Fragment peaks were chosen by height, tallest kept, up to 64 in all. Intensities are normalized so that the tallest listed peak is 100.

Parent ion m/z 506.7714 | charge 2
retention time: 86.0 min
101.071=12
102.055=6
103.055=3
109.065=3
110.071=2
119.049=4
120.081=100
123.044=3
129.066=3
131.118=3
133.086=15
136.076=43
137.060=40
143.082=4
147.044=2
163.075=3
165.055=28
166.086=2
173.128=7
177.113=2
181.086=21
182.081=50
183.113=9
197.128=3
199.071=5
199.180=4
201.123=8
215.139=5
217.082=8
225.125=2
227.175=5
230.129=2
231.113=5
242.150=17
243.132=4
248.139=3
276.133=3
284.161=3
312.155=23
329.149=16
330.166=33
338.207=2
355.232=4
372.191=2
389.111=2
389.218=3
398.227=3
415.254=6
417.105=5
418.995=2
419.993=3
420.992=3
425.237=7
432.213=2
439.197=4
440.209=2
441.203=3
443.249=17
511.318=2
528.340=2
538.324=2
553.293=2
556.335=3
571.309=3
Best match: LSEILQFY (prob. 0.99)
Modified residues: none
Molecular formula: C49H73N9O14
Calculated monoisotopic mass: 1011.5277 Da
Intensity explained: 69%
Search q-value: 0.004
From protein: Nopp140, isoform E (Nopp140, M9PFZ1)
Residues: 43-50
Protein's organism: Drosophila melanogaster
Observed mass: 1011.528 Da
Cleavage: one end was not made by the enzyme
Assigned peaks: 101.071 -> immonium Q | 102.055 -> immonium E | 120.081 -> immonium F | 136.076 -> immonium Y | 173.128 -> a2 | 182.081 -> y1 | 183.113 -> b2-H2O | 199.071 -> internal-SE-H2O | 199.180 -> internal-IL-CO | 201.123 -> b2 | 215.139 -> internal-EI-CO | 217.082 -> internal-SE | 225.125 -> internal-EI-H2O | 227.175 -> internal-IL | 242.150 -> internal-LQ | 243.132 -> internal-EI | 248.139 -> internal-QF-CO | 276.133 -> internal-QF | 312.155 -> b3-H2O | 329.149 -> y2 | 330.166 -> b3 | 355.232 -> internal-ILQ | 389.218 -> internal-LQF | 415.254 -> a4 | 425.237 -> b4-H2O | 439.197 -> y3-H2O | 443.249 -> b4 | 528.340 -> a5 | 538.324 -> b5-H2O | 556.335 -> b5

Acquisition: Organism: Drosophila melanogaster. The protease used was trypsin. The instrument was Q Exactive, and the fragmentation method was HCD.